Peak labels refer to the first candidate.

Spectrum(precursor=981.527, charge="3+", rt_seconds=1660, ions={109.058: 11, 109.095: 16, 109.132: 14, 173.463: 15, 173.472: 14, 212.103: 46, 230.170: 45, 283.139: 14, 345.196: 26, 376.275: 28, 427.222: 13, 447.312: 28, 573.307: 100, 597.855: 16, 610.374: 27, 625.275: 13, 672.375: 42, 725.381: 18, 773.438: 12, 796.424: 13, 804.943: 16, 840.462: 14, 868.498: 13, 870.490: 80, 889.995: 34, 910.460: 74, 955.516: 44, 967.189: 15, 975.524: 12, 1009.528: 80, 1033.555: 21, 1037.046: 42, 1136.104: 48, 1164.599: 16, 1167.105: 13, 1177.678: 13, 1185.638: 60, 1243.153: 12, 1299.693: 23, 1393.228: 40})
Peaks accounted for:
intact tag	230.170
b1	345.196
y1	376.275
y2	447.312
b3	573.307
b9++	597.855
y3	610.374
b4	672.375
y4	773.438
b13-NH3++	796.424
b13++	804.943
b14++	840.462
b6	868.498
y5	870.490
b15++	889.995
b16++	955.516
parent-H2O+++	975.524
y6	1033.555
b17++	1037.046
y18++	1136.104
y7	1164.599
b19++	1167.105
b9-NH3	1177.678
y19++	1185.638
y20++	1243.153
y21++	1299.693
Proposed sequence: (tmt)-DLDVPVAVRPTSEAVMYPYYAK(tmt)
Confidence in the match: secure
Runners-up: nothing close
Modifications: a TMT 6/10/11-plex tag on the N-terminus and a TMT 6/10/11-plex tag on K22 | Formula: C130[13C]8H214N28[15N]2O38S | Calculated monoisotopic mass: 2941.5665 Da | Matched intensity: 68% | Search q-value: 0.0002 | Protein match: proline--tRNA ligase (CTHT_0036140, G0S7A3) | Organism: Chaetomium thermophilum

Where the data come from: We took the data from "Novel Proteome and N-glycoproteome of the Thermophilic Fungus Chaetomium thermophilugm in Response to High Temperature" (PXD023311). Taxonomy: Thermochaetoides thermophila. Sample conditions: strain: CGMCC 3.17990; material: mycelium; medium: CCM medium; time: 3 days growth; temperature: 30, 50 and 55 °C mixed in one TMT set; fraction: 9. Proteolytic enzyme: trypsin. The peptide ions were fragmented by HCD; the mass spectrometer was Q Exactive Plus.